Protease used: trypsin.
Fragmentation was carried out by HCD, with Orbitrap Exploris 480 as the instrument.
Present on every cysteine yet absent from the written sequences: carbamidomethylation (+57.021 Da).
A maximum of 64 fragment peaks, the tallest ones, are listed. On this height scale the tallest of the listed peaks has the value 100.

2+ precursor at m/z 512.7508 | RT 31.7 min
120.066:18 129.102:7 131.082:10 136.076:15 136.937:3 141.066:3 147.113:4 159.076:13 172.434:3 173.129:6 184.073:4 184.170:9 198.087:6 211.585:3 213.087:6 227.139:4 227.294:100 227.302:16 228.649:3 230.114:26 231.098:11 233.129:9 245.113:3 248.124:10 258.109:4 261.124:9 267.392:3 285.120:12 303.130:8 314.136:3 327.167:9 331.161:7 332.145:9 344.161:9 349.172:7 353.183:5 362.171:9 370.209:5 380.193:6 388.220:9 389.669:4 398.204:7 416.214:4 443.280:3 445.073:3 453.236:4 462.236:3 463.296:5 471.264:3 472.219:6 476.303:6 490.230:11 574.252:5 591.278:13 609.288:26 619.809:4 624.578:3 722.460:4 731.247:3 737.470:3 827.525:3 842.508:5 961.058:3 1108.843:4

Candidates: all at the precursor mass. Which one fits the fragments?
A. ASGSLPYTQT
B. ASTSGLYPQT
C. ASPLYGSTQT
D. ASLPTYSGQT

Choose A, ASGSLPYTQT. Matched b and y ions per candidate: 7 for A, 3 for B, 4 for C and 3 for D.

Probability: 99%
Identified fragments:
- 120.066: y1
- 248.124: y2
- 349.172: y3
- 609.288: y5
- 159.076: b2
- 303.130: b4
- 416.214: b5
- 230.114: y2-H2O
- 231.098: y2-NH3
- 331.161: y3-H2O
- 332.145: y3-NH3
- 591.278: y5-H2O
- 141.066: b2-H2O
- 198.087: b3-H2O
- 285.120: b4-H2O
- 398.204: b5-H2O
- 131.082: a2
- 388.220: a5
- 344.161: int PYT-H2O
- 362.171: int PYT
- 490.230: int PYTQ
- 136.076: immonium Y